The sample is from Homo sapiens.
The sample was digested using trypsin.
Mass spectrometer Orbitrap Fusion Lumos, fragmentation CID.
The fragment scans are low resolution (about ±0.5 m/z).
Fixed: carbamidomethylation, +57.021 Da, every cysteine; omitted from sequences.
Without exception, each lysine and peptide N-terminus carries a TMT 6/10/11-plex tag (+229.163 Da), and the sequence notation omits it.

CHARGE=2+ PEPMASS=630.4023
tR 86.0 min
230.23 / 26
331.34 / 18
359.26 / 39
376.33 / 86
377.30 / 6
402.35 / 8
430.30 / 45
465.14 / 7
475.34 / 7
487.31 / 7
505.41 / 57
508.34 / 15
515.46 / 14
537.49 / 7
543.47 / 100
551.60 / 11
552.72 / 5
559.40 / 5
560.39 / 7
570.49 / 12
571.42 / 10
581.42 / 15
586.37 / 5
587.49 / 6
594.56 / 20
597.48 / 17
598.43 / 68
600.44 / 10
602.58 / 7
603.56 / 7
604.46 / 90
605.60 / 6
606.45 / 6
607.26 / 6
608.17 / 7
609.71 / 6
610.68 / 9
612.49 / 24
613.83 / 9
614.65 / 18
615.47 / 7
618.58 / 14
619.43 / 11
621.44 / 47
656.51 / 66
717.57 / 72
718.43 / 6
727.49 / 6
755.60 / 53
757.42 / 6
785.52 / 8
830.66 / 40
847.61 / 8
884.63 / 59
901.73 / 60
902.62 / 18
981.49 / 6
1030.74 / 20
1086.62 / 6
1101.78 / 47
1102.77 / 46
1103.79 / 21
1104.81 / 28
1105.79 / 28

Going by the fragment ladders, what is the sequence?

Neutral precursor mass: 1258.790 Da, from m/z 630.4023 at charge 2+.

y series, C-terminal residue first, counted from water plus a proton (19.018):
y1 376.33: +357.31 = K(+229.16)
y2 505.41: +129.08 = E
y3 604.46: +99.05 = V
y4 717.57: +113.11 = L/I
y5 830.66: +113.09 = L/I
y6 901.73: +71.07 = A
Subtracting the last y ion from MH+: 358.07 = E with the terminal +229.16

b ladder as read from the N-terminus, with a proton (1.007) as the base:
b1 359.26: +358.25 = E with the terminal +229.16
b2 430.30: +71.04 = A
b3 543.47: +113.17 = L/I
b4 656.51: +113.04 = L/I
b5 755.60: +99.09 = V
b6 884.63: +129.03 = E
Subtract the last b ion from the whole peptide (MH+, less water): 357.16 = K(+229.16)

The matched peptide reads EALLVEK and has a calculated mass of 1258.790 Da. The ladders do not distinguish L from I.

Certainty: very high
Labelled peaks: 543.47 b3; 604.46 y3; 376.33 y1; 717.57 y4; 656.51 b4; 901.73 y6; 884.63 b6; 505.41 y2; 755.60 b5; 621.44 p-H2O++; 430.30 b2; 830.66 y5; 359.26 b1; 902.62 y6 13C; 331.34 a1; 515.46 a3; 402.35 a2; 487.31 y2-H2O; 377.30 y1 13C; 727.49 a5; 605.60 y3 13C; 587.49 y3-NH3; 718.43 y4 13C; 586.37 y3-H2O